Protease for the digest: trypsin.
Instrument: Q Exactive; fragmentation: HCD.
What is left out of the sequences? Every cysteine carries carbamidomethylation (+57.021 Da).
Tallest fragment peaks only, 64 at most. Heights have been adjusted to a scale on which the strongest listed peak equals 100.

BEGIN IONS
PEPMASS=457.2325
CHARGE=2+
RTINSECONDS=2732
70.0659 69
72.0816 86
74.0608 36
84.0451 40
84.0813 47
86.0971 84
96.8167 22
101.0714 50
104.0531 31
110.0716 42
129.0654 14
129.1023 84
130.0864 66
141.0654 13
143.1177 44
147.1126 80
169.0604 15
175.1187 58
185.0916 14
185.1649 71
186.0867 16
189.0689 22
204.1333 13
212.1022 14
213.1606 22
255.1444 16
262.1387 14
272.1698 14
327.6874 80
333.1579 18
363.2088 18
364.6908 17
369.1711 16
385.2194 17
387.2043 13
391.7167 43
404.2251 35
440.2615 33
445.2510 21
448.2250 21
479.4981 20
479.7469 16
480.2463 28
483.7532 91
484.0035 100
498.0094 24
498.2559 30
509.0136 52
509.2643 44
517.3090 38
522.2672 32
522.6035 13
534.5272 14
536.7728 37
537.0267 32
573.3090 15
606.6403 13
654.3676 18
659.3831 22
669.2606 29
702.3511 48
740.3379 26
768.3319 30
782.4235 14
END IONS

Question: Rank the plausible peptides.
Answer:
1. MGAHLTQR | strong, 90%

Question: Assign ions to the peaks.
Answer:
175.1187,y1
404.2251,y3
517.3090,y4
654.3676,y5
327.6874,y5^2
363.2088,y6^2
782.4235,y7
391.7167,y7^2
189.0689,b2
74.0608,imm(T)
84.0451,imm(Q-NH3)
86.0971,imm(L/I)
101.0714,imm(Q)
104.0531,imm(M)
110.0716,imm(H)

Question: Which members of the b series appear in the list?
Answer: b2.